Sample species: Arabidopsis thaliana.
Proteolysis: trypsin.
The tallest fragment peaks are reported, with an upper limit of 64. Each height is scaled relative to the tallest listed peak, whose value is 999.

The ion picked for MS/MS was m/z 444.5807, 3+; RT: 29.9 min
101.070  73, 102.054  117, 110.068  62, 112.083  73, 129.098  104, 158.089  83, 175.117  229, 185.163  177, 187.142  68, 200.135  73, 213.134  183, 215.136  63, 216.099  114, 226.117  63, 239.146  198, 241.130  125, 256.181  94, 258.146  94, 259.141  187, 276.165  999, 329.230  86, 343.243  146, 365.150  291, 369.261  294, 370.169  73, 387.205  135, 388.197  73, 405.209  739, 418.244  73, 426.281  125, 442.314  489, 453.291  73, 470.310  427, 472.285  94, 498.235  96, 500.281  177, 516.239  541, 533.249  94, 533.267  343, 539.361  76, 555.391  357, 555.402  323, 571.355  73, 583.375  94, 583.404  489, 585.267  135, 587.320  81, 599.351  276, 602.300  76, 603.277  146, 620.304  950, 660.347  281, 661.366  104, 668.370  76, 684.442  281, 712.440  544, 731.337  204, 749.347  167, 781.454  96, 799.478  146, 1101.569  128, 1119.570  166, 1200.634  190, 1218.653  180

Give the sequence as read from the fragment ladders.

The precursor at m/z 444.5807, charge 3+, has a neutral mass of 1330.720 Da.

With water plus a proton (19.018) as the starting point, the y ladder from the C-terminus reads:
y1 175.117: +156.099 = R
y2 276.165: +101.048 = T
y3 405.209: +129.044 = E
y4 533.267: +128.058 = Q
y5 620.304: +87.037 = S
y6 749.347: +129.043 = E
y? 1119.570: +370.223 = a gap that this step does not resolve
y? 1218.653: +99.083 = V
Going from the last y ion to the whole peptide (MH+): 113.07 = L/I

b ladder (N-terminus first), start = proton (1.007):
b? 369.261: +368.254 = a gap that this step does not resolve
b? 470.310: +101.049 = T
b? 583.404: +113.094 = L/I
b? 712.440: +129.036 = E
b? 799.478: +87.038 = S

Across the two ladders, b 369.261 to the complement of y 1119.570: 156.10 = R

Peptide match LVRTLESQETR; calc. mass 1330.720 Da. Caveat: nothing in these steps tells L from I.

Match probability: 99%
Peak identities: 101.070 is immonium Q, 102.054 is immonium E, 158.089 is y1-NH3, 175.117 is y1, 185.163 is a2, 216.099 is internal SQ, 259.141 is y2-NH3, 276.165 is y2, 369.261 is b3, 387.205 is y3-H2O, 405.209 is y3, 442.314 is a4, 453.291 is b4-NH3, 470.310 is b4, 500.281 is internal RTLE, 516.239 is y4-NH3, 533.267 is y4, 555.402 is a5, 583.404 is b5, 602.300 is y5-H2O, 603.277 is y5-NH3, 620.304 is y5, 684.442 is a6, 712.440 is b6, 731.337 is y6-H2O, 749.347 is y6, 781.454 is b7-H2O, 799.478 is b7, 1101.569 is y9-H2O, 1119.570 is y9, 1200.634 is y10-H2O, 1218.653 is y10